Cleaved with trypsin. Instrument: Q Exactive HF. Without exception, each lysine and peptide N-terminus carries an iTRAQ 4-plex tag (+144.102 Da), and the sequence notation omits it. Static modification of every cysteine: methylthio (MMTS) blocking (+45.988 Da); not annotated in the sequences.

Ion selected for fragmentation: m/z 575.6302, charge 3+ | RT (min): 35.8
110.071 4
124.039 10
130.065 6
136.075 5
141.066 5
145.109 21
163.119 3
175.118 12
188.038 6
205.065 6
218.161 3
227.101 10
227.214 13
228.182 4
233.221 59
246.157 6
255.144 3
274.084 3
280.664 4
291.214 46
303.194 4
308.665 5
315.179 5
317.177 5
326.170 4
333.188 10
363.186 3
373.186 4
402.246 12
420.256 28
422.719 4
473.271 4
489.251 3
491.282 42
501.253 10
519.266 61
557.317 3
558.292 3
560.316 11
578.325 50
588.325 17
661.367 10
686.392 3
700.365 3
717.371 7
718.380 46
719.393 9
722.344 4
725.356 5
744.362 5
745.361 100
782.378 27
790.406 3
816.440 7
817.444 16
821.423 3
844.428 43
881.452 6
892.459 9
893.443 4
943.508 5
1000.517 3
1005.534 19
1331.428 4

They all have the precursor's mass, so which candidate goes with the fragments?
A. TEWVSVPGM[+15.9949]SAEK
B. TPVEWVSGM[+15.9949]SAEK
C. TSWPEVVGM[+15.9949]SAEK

TSWPEVVGM[+15.9949]SAEK, option C. Count the b and y ions that match: 9 for A, 9 for B and 13 for C.

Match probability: 99%
Peaks accounted for: 291.21 is y1, 420.26 is y2, 578.33 is y4, 725.36 is y5, 363.19 is y5(2+), 782.38 is y6, 881.45 is y7, 246.16 is b1, 333.19 is b2, 519.27 is b3, 745.36 is b5, 844.43 is b6, 1000.52 is b8, 402.25 is y2-H2O, 560.32 is y4-H2O, 280.66 is y4-H2O(2+), 718.38 is y6-CH4SO, 315.18 is b2-H2O, 501.25 is b3-H2O, 218.16 is a1, 717.37 is a5, 205.07 is int(GM[+15.9949]), 227.10 is int(PE), 326.17 is int(PEV), 145.11 is tag ion